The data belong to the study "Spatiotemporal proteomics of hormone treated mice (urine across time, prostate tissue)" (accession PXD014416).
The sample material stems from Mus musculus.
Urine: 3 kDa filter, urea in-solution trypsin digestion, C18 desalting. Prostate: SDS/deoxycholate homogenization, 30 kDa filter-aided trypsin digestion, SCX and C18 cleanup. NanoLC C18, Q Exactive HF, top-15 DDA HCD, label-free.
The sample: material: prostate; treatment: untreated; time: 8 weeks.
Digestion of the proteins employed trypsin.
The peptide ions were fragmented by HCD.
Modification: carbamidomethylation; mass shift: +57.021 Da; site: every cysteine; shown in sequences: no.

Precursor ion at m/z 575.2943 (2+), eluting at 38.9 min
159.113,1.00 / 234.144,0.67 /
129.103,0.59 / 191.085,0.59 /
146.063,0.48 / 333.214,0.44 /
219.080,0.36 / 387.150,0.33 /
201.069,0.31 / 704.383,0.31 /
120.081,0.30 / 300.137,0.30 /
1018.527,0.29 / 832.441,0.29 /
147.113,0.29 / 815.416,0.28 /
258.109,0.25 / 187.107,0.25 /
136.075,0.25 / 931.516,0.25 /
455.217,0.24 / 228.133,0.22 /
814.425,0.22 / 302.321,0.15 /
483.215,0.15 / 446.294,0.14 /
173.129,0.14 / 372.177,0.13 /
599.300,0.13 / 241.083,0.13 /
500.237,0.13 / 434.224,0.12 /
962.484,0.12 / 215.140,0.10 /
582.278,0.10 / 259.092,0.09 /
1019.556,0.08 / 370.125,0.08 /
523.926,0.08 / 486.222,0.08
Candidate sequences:
* MSVQEEIVSK (prob. 99%)
PTMs: none
Elemental formula: C48H84N12O18S
Calculated mass: 1148.5747 Da
Precursor mass error: -0.6 ppm
Source protein: Cysteine-rich secretory protein 1 (Crisp1, Q03401)
Protein positions: 36-45
Taxon: Mus musculus
Measured neutral mass: 1148.574 Da
Order not shown by the fragments: M1-S2
Labelled peaks: 129.103 -> y(1)-H2O | 147.113 -> y(1) | 159.113 -> internal SV-CO | 187.107 -> internal SV | 191.085 -> a(2) | 201.069 -> b(2)-H2O | 219.080 -> b(2) | 228.133 -> internal VQ | 234.144 -> y(2) | 241.083 -> internal EE-H2O | 258.109 -> internal QE | 259.092 -> internal EE | 300.137 -> b(3)-H2O | 333.214 -> y(3) | 372.177 -> internal EEI | 387.150 -> internal QEE | 446.294 -> y(4) | 486.222 -> internal VQEE | 500.237 -> internal QEEI | 704.383 -> y(6) | 814.425 -> y(7)-H2O | 815.416 -> y(7)-NH3 | 832.441 -> y(7) | 931.516 -> y(8)